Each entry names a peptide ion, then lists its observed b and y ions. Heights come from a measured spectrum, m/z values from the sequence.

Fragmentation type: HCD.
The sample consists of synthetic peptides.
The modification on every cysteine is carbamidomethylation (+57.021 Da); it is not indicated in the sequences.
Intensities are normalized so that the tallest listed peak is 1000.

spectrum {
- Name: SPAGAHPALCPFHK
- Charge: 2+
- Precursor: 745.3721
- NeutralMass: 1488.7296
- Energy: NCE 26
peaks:
	(147.113 40) [y1]
	(185.092 30) [b2]
	(284.172 160) [y2]
	(313.151 50) [b4]
	(384.188 110) [b5]
	(521.247 410) [b6]
	(528.293 150) [y4]
	(553.782 130) [y9^2]
	(617.811 190) [y11^2]
	(618.299 90) [b7]
	(653.330 250) [y12^2]
	(672.319 360) [b13^2]
	(688.324 110) [y5]
	(689.337 50) [b8]
	(701.856 100) [y13^2]
	(801.408 60) [y6]
	(802.421 100) [b9]
	(872.445 60) [y7]
	(962.451 180) [b10]
	(969.497 1000) [y8]
	(1106.556 210) [y9]
	(1177.594 30) [y10]
	(1206.572 270) [b12]
	(1234.615 70) [y11]
	(1305.652 40) [y12]
	(1343.631 50) [b13]
}

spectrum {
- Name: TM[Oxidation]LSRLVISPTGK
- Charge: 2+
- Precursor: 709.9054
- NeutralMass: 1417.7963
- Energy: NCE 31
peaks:
	(147.113 308) [y1]
	(204.134 692) [y2]
	(249.090 154) [b2]
	(305.182 154) [y3]
	(402.235 1000) [y4]
	(489.267 846) [y5]
	(602.351 154) [y6]
	(701.419 461) [y7]
	(817.460 231) [b7]
	(930.544 461) [b8]
	(1017.576 539) [b9]
	(1215.677 154) [b11]
	(1272.698 77) [b12]
}

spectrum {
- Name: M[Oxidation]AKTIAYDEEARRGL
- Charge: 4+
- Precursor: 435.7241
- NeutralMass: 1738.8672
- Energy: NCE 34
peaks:
	(132.102 10) [y1]
	(189.123 10) [y2]
	(219.080 50) [b2]
	(286.685 210) [y5^2]
	(345.224 40) [y3]
	(347.175 70) [b3]
	(351.206 130) [y6^2]
	(370.184 10) [y9^3]
	(415.728 610) [y7^2]
	(448.222 130) [b4]
	(465.241 30) [y12^3]
	(473.241 830) [y8^2]
	(554.773 1000) [y9^2]
	(561.307 70) [b5]
	(572.363 10) [y5]
	(590.291 650) [y10^2]
	(632.344 40) [b6]
	(646.833 40) [y11^2]
	(697.357 50) [y12^2]
}

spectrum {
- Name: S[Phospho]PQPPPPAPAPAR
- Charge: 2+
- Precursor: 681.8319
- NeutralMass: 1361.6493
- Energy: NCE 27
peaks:
	(175.119 10) [y1]
	(265.058 30) [b2]
	(343.209 20) [y3]
	(388.724 130) [y8^2]
	(393.117 220) [b3]
	(437.251 150) [y9^2]
	(485.777 1000) [y10^2]
	(490.170 20) [b4]
	(511.299 50) [y5]
	(679.389 30) [y7]
	(776.441 90) [y8]
	(873.494 160) [y9]
	(970.547 710) [y10]
}

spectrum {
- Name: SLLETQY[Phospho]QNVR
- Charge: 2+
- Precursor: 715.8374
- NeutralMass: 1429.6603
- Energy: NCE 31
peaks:
	(175.119 190) [y1]
	(201.123 640) [b2]
	(274.187 70) [y2]
	(314.207 260) [b3]
	(388.230 100) [y3]
	(443.250 50) [b4]
	(494.716 200) [y7^2]
	(516.289 160) [y4]
	(544.298 20) [b5]
	(559.237 20) [y8^2]
	(615.779 20) [y9^2]
	(759.319 400) [y5]
	(887.377 240) [y6]
	(988.425 1000) [y7]
	(1117.467 380) [y8]
	(1230.551 250) [y9]
}

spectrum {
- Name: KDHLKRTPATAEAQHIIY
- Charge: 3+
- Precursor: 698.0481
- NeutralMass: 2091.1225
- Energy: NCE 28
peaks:
	(182.081 79) [y1]
	(244.129 39) [b2]
	(295.165 158) [y2]
	(494.272 13) [b4]
	(545.308 26) [y4]
	(574.830 26) [b10^2]
	(610.349 26) [b11^2]
	(674.870 53) [b12^2]
	(710.389 118) [b13^2]
	(774.418 1000) [b14^2]
	(799.936 26) [y14^2]
	(842.948 513) [b15^2]
	(899.490 197) [b16^2]
	(925.008 26) [y16^2]
	(982.521 13) [y17^2]
}

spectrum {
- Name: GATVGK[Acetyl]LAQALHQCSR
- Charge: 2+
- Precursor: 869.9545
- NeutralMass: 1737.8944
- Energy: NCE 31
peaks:
	(175.119 50) [y1]
	(230.114 280) [b3]
	(262.151 40) [y2]
	(329.182 50) [b4]
	(422.182 100) [y3]
	(535.762 70) [y9^2]
	(550.240 340) [y4]
	(556.309 60) [b6]
	(677.356 60) [y11^2]
	(687.299 450) [y5]
	(705.867 300) [y12^2]
	(755.401 200) [y13^2]
	(800.383 350) [y6]
	(805.925 80) [y14^2]
	(841.444 70) [y15^2]
	(871.420 480) [y7]
	(999.479 460) [y8]
	(1070.516 1000) [y9]
	(1183.600 670) [y10]
	(1353.706 90) [y11]
	(1410.727 670) [y12]
}

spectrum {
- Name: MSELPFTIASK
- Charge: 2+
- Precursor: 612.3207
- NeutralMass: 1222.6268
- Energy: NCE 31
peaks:
	(147.113 50) [y1]
	(219.080 140) [b2]
	(234.145 30) [y2]
	(305.182 70) [y3]
	(348.122 350) [b3]
	(382.221 120) [y7^2]
	(418.266 50) [y4]
	(438.763 20) [y8^2]
	(461.206 50) [b4]
	(519.314 70) [y5]
	(546.800 10) [y10^2]
	(666.382 50) [y6]
	(763.435 1000) [y7]
	(876.519 150) [y8]
	(1005.562 130) [y9]
	(1092.594 180) [y10]
}

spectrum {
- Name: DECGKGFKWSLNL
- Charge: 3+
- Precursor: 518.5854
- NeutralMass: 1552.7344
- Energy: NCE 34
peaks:
	(132.102 1000) [y1]
	(245.077 630) [b2]
	(246.145 290) [y2]
	(405.107 210) [b3]
	(462.129 40) [b4]
	(554.748 120) [b9^2]
	(598.264 160) [b10^2]
	(647.245 60) [b6]
	(654.806 130) [b11^2]
	(711.827 90) [b12^2]
	(794.314 180) [b7]
	(922.409 90) [b8]
	(1108.488 20) [b9]
}

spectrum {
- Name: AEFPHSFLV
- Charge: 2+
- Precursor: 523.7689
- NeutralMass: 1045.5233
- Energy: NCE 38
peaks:
	(118.086 760) [y1]
	(201.087 1000) [b2]
	(231.170 300) [y2]
	(335.153 30) [b6^2]
	(348.155 80) [b3]
	(378.239 60) [y3]
	(445.208 40) [b4]
	(465.229 30) [b8^2]
	(602.330 250) [y5]
	(669.299 320) [b6]
	(699.382 180) [y6]
	(816.367 170) [b7]
	(846.451 90) [y7]
	(929.452 30) [b8]
}

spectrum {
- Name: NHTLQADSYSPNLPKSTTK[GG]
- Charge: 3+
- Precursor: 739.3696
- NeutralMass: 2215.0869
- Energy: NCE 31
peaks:
	(252.109 330) [b2]
	(261.156 300) [y1]
	(297.653 30) [b5^2]
	(333.172 30) [b6^2]
	(353.157 130) [b3]
	(362.203 130) [y2]
	(388.219 40) [y6^2]
	(390.685 30) [b7^2]
	(434.201 90) [b8^2]
	(463.251 40) [y3]
	(466.241 100) [b4]
	(550.309 340) [y9^2]
	(559.249 100) [b10^2]
	(593.825 60) [y10^2]
	(594.299 210) [b5]
	(665.337 180) [b6]
	(678.378 50) [y5]
	(721.339 70) [b13^2]
	(775.431 1000) [y6]
	(780.363 200) [b7]
	(867.396 380) [b8]
	(888.515 160) [y7]
	(978.477 40) [b18^2]
	(1002.558 120) [y8]
	(1030.459 130) [b9]
	(1117.491 270) [b10]
	(1186.643 90) [y10]
	(1328.587 50) [b12]
	(1441.671 20) [b13]
}